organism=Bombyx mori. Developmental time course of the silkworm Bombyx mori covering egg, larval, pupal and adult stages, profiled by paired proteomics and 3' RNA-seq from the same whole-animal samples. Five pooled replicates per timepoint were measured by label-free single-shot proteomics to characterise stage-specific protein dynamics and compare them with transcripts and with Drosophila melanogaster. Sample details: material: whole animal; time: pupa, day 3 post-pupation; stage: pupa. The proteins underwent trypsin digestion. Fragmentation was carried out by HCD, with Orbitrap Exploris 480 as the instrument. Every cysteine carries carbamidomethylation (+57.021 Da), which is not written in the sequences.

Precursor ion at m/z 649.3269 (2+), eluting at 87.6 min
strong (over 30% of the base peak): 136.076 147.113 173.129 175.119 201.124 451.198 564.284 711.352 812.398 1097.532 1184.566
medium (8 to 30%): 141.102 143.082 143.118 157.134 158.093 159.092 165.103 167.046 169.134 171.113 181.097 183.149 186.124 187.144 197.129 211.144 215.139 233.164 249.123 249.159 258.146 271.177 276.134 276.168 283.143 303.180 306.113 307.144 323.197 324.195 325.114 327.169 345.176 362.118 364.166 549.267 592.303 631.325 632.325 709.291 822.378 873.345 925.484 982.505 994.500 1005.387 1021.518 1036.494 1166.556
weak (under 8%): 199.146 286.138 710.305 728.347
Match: ISN[Deamidated]GLTFLSGCK
Reliability: 0.99
Not ruled out: -
Calculated mass: 1296.6384 Da
Matched intensity: 41%
Cleavages seen: 11 of 11
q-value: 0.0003
Precursor neutral mass: 1296.639 Da
Order not fixed by the main ion series: none
Assignments: 147.11 y1, 173.13 a2, 201.12 b2, 258.15 internal-LSG, 286.14 internal-N[Deamidated]GL, 307.14 y2, 364.17 y3, 451.20 y4, 549.27 y10++, 564.28 y5, 711.35 y6, 812.40 y7, 925.48 y8, 982.51 y9, 1097.53 y10, 1166.56 y11-H2O, 1184.57 y11